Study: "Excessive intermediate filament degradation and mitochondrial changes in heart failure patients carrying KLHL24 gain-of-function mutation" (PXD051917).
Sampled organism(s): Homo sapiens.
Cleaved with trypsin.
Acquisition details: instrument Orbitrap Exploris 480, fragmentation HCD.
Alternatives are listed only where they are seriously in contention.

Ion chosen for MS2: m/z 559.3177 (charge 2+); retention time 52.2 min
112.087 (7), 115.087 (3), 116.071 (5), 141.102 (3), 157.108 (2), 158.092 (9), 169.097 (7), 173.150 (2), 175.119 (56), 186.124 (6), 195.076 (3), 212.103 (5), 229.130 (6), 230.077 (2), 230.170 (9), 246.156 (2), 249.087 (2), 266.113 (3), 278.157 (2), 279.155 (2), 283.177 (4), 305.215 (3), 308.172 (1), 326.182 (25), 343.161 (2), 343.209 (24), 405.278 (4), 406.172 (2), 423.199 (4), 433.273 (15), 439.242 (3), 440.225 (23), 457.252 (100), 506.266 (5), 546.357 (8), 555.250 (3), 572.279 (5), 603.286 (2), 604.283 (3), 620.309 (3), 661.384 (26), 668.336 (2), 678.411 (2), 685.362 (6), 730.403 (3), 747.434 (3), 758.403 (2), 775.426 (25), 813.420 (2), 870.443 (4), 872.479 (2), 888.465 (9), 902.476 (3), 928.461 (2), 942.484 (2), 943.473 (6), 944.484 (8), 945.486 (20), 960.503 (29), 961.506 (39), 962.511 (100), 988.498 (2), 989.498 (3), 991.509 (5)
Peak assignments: 457.25 -> y4+, 175.12 -> y1+, 661.38 -> b3+, 775.43 -> b4+, 326.18 -> y3-NH3+, 343.21 -> y3+, 440.23 -> y4-NH3+, 433.27 -> b1+, 158.09 -> y1-NH3+, 546.36 -> b2+, 169.10 -> internal PA, 112.09 -> immonium R-NH3, 685.36 -> y6+, 229.13 -> y4++, 212.10 -> internal NP, 572.28 -> y5+, 405.28 -> a1+, 747.43 -> a4+, 439.24 -> y4-H2O+, 555.25 -> y5-NH3+, 305.22 -> tag ion, 141.10 -> internal PA-CO, 246.16 -> y2+, 668.34 -> y6-NH3+, 758.40 -> b4-NH3+, 157.11 -> y1-H2O+, 343.16 -> internal LDN, 230.08 -> internal DN, 872.48 -> b5+
Candidate: (+304.21)-QLDNPAR (prob. 0.99)
Elemental formula: C41[13C]7H81N13[15N]2O15; Error: -0.3 ppm; From protein: Ubiquitin carboxyl-terminal hydrolase 5 (USP5, P45974); Position in protein: 185-191; Precursor neutral mass: 1116.621 Da; Order taken from the database: none